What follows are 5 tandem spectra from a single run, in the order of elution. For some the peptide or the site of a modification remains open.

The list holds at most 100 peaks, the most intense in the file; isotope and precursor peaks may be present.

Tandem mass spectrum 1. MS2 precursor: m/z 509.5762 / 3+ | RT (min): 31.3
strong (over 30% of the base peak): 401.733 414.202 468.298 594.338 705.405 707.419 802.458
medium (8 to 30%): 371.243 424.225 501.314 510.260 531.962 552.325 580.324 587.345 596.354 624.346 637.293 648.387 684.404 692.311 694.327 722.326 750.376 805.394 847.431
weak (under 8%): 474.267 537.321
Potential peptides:
1. RSTS[Phospho]PIIGS[Phospho]PPVR (0.70)
2. RS[Phospho]TSPIIGS[Phospho]PPVR (0.15)
3. RST[Phospho]SPIIGS[Phospho]PPVR (0.10)
The fragments leave the site open.
Protein match: Protein PAT1 homolog 1 (PATL1, Q86TB9)
Fragment assignments for the first candidate: y3 (371.24), b4-H3PO4 (414.20), y4 (468.30), y5-H3PO4 (537.32), y6-H3PO4 (594.34), b6-H3PO4 (624.35), y6 (692.31), a6 (694.33), y7-H3PO4 (707.42), b6 (722.33), y7 (805.39)

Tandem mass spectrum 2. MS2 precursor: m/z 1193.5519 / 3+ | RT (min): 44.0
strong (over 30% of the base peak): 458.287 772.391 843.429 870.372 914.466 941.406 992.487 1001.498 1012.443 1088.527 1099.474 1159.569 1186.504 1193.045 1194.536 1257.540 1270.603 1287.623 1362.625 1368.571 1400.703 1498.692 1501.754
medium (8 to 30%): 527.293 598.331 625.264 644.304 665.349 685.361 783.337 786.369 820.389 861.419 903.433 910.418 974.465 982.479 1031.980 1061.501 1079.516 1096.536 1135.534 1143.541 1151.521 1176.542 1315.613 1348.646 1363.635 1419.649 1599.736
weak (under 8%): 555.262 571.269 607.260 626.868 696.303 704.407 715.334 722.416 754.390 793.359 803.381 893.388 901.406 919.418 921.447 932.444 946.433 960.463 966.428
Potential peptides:
1. INKTS[Phospho]PVTASDPAGPSYAAATLQASSAASSAS[Phospho]PVSR (0.70)
2. INKT[Phospho]SPVTASDPAGPSYAAATLQASSAASSAS[Phospho]PVSR (0.10)
3. INKTS[Phospho]PVTASDPAGPSYAAATLQASSAASSASPVS[Phospho]R (0.10)
The fragments leave the site open.
Protein match: DNA repair protein XRCC1 (XRCC1, P18887)
Fragment assignments for the first candidate: y5-H3PO4 (527.29), int(PVTASD) (571.27), y6-H3PO4 (598.33), y5-H2O (607.26), y5 (625.26), y7-H3PO4 (685.36), y6 (696.30), b7-H3PO4 (722.42), y8-H3PO4 (772.39), y7 (783.34), b16-H2O^2+ (793.36), b7 (820.39), y9-H3PO4 (843.43), y8 (870.37), b8-H2O (903.43), b18-H2O^2+ (910.42), y10-H3PO4 (914.47), b18^2+ (919.42), b8 (921.45), y9 (941.41), b19-NH3^2+ (946.43), b9-H2O (974.47), b9 (992.49), y11-H3PO4 (1001.50), y10 (1012.44), y21^2+ (1031.98), b10-H2O (1061.50), b10 (1079.52), y12-H3PO4 (1088.53), y11 (1099.47), y24-H2O^2+ (1135.53), y13-H3PO4 (1159.57), b11-H2O (1176.54), y12 (1186.50), y13 (1257.54), y14-H3PO4 (1287.62), b13 (1362.63), b13 M+1 (1363.64), y14-NH3 (1368.57), y15-H3PO4 (1400.70), b14 (1419.65), y15 (1498.69), y16-H3PO4 (1501.75), y16 (1599.74)

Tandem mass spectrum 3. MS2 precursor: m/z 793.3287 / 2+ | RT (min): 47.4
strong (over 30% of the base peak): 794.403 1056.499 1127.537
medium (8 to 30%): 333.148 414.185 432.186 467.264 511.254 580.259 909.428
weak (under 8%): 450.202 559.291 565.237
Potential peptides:
1. S[Phospho]SGFAFDPSVNYSK (0.50)
2. SS[Phospho]GFAFDPSVNYSK (0.40)
The fragments leave the site open.
Protein match: E3 ubiquitin-protein ligase TRIM22 (TRIM22, Q8IYM9)
Fragment assignments for the first candidate: b5-H3PO4 (432.19), y4 (511.25), y8 (909.43), y9 (1056.50), y10 (1127.54)

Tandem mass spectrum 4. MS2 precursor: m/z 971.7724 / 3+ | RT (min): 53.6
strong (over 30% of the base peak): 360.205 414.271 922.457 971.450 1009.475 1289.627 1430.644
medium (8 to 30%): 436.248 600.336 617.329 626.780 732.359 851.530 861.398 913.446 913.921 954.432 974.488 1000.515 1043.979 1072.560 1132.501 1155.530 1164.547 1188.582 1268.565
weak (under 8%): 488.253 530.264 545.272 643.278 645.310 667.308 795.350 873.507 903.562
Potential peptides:
1. M[Oxidation]VIQGPSS[Phospho]PQGEAM[Oxidation]VTDVLEDQKEGR (0.85)
2. something unlisted (0.15)
Intensity explained: 29%; Cleavages seen: 9 of 25; Protein match: TP53-binding protein 1 (TP53BP1, Q12888)
Fragment assignments: b4 (488.25), b5 (545.27), y5 (617.33), y11^2+ (645.31), y6 (732.36), y7 (861.40), y8 (974.49), y18^2+ (1009.48), y19-H3PO4^2+ (1043.98), y22-H3PO4^2+ (1164.55), y10 (1188.58), y11 (1289.63)

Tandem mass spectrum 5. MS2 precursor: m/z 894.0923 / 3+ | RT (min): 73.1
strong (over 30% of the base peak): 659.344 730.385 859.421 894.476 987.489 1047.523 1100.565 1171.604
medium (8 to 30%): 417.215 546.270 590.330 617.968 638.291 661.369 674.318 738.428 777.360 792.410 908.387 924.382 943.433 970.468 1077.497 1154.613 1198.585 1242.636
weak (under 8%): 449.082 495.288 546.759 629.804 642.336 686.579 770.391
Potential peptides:
1. PSS[Phospho]LLGAAM[Oxidation]PASTSAAALQEALENAGR (0.45)
2. PS[Phospho]SLLGAAM[Oxidation]PASTSAAALQEALENAGR (0.40)
The fragments leave the site open.
Protein match: Nuclear pore complex protein Nup155 (NUP155, O75694)
Fragment assignments for the first candidate: y4 (417.22), y5 (546.27), y6 (659.34), y7 (730.39), b8 (777.36), y8 (859.42), b9 (924.38), y9-NH3 (970.47), y9 (987.49), y10 (1100.57), y11 (1171.60), y12 (1242.64)

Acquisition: Source organism: Homo sapiens. This study builds and validates an enrichment method, Response Marker Enrichment Analysis, for inferring the effects of drugs on cancer cells from proteomics data. In this phosphoproteomics set, three acute myeloid leukaemia cell lines (P31/FUJ, MV4-11, HL-60) were treated with cytarabine for 2, 6 or 24 hours or left as controls, in triplicate, to build compound activity marker signatures. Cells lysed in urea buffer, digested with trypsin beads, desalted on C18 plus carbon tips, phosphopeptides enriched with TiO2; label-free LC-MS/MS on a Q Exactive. Experimental condition: strain: P31/FUJ; material: acute myeloid leukaemia cell line cells; health: acute myeloid leukaemia; extract: phosphopeptide enrichment (TiO2). Digestion enzyme: trypsin. For these measurements the instrument was Q Exactive.